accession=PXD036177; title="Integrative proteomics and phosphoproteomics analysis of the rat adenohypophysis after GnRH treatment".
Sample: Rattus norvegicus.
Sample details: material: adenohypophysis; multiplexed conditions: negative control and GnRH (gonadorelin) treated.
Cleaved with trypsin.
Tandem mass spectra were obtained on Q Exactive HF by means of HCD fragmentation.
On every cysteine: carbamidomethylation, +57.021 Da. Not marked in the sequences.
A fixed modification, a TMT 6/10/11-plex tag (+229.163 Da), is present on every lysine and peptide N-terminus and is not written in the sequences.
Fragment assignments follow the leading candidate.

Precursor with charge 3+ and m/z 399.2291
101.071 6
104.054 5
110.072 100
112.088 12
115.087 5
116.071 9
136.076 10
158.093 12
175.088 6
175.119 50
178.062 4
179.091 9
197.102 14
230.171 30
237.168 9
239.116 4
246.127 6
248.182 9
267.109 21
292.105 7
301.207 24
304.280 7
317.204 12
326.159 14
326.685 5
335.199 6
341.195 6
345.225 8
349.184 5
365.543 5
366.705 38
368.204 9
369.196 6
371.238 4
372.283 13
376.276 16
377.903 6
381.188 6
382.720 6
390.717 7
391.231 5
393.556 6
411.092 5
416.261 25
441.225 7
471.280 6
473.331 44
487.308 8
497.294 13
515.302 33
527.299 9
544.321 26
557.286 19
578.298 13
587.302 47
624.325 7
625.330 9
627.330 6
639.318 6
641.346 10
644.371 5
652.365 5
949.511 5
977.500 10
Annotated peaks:
Imm-H: 110.07
y1: 175.12
b3: 515.30
tag ion: 230.17
y5: 544.32
y4: 416.26
b3-H2O: 497.29
Imm-R-NH3: 112.09
y1-NH3: 158.09
b1: 317.20
y5-NH3: 527.30
y3: 345.23
a3: 487.31
b5(2+): 390.72
Imm-Q: 101.07
parent-NH3(3+): 393.56
y6(2+): 341.20
b4: 652.37
b4(2+): 326.69
ID: SPTHQAAVR (prob. 99%)
Precursor mass error: -1.5 ppm
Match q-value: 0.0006
Organism: Rattus norvegicus
Stretches of unproven order: P2-T3, A7-V8